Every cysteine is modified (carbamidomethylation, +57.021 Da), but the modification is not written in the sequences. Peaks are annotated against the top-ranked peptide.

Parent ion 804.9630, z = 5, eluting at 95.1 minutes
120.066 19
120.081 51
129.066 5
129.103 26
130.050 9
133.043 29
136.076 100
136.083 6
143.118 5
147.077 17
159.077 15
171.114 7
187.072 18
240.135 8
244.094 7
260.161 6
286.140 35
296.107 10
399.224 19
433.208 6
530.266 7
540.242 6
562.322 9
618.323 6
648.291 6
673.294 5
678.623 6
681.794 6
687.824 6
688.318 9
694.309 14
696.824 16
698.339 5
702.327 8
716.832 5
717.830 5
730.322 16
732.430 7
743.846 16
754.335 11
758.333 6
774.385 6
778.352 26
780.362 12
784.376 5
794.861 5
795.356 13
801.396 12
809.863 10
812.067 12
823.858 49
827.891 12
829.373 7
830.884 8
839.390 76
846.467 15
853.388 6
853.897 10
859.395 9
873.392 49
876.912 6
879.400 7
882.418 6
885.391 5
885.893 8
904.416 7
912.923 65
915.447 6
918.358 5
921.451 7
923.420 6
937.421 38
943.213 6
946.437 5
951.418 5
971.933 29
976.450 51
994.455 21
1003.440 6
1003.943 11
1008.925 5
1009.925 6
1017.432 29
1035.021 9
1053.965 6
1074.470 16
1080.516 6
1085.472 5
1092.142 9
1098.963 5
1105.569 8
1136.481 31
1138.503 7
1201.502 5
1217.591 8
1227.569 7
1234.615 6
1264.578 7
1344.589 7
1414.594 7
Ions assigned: 120.066: y1 +T | 618.323: y5 | 778.352: y6 +C | 879.400: y7 +T | 976.450: y8 +P | 1136.481: y9 +C | 1264.578: y10 +K | 696.824: y11^2+ +Q | 754.335: y12^2+ +D | 839.390: y14^2+ +GL | 912.923: y15^2+ +F | 994.455: y16^2+ +Y | 1074.470: y17^2+ +C | 1138.503: y18^2+ +Q | 187.072: b2 +DA | 286.140: b3 +V | 399.224: b4 +L | 530.266: b5 +M | 1080.516: b9 | 1227.569: b10 +F | 694.309: b11^2+ +C | 743.846: b12^2+ +V | 823.858: b13^2+ +C | 873.392: b14^2+ +V | 937.421: b15^2+ +Q | 1017.432: b16^2+ +C | 678.623: b16^3+ | 1098.963: b17^2+ +Y | 687.824: y11-18^2+ | 904.416: y15-17^2+ | 1008.925: b16-17^2+ | 159.077: a2 | 143.118: int(AV-28) | 171.114: int(AV) | 244.094: int(DQ) | 433.208: int(FGLD) | 120.081: imm. F | 133.043: imm. C(cam) | 136.076: imm. Y
Plausible peptides:
  DAVLMPCRHFCVCVQCYFGLDQKCPTCRQDVT, 0.90
Formula: C168H262N50O51S7; Theoretical neutral mass: 4019.7490 Da; Mass error: +7.4 ppm; Bond coverage: 23 of 31; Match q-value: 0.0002; Observed mass: 4019.779 Da; Residues whose order the peaks leave open: D1-A2, P6-H9, G19-L20, R28-V31

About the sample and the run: Digestion: Asp-N. Fragmentation by HCD; spectra measured on Orbitrap Exploris 480.